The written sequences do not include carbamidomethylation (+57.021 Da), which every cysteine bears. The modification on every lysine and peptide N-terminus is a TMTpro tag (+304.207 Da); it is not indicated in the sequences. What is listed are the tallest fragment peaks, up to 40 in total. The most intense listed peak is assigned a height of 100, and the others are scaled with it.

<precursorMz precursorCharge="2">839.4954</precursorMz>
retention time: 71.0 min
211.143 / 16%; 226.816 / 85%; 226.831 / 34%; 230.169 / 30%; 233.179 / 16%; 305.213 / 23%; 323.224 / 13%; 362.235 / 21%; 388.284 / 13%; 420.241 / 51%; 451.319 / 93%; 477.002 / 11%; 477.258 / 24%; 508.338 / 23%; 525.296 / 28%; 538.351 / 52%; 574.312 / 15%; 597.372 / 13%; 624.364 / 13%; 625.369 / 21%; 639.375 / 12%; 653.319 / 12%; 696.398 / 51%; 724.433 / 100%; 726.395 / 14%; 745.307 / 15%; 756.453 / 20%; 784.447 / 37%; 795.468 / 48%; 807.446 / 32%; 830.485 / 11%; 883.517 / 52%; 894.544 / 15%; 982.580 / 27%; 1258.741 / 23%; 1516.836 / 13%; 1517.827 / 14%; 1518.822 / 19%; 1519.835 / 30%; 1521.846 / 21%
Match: DGPPLVVGMGK (confidence 99%)
Modifications: only the fixed ones | Molecular formula: C63[13C]14H130N14[15N]4O20S | Calculated mass: 1676.9781 Da | Precursor mass error: -1.1 ppm | Explained intensity: 47% | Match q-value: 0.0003 | Precursor neutral mass: 1676.976 Da | Order not fixed by the main ion series: P4-L5
Fragment matches: [(211.14, "internal-PL"), (305.21, "whole tag"), (420.24, "b1"), (451.32, "y1"), (477.26, "b2"), (508.34, "y2"), (574.31, "b3"), (639.38, "y3"), (696.40, "y4"), (756.45, "a5"), (784.45, "b5"), (795.47, "y5"), (830.49, "precursor-H2O++"), (883.52, "b6"), (894.54, "y6"), (982.58, "b7"), (1258.74, "y10")]

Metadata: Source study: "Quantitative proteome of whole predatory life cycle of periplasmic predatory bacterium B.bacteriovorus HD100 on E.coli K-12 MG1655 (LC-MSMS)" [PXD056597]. Material from Bdellovibrio bacteriovorus HD100 was analysed. Sample details: strain: HD100 and K-12 MG1655; material: cell pellet; genotype: wild type; medium: Ca/HEPES buffer. The peptides come from proteins digested with trypsin. Instrument = Orbitrap Fusion Lumos.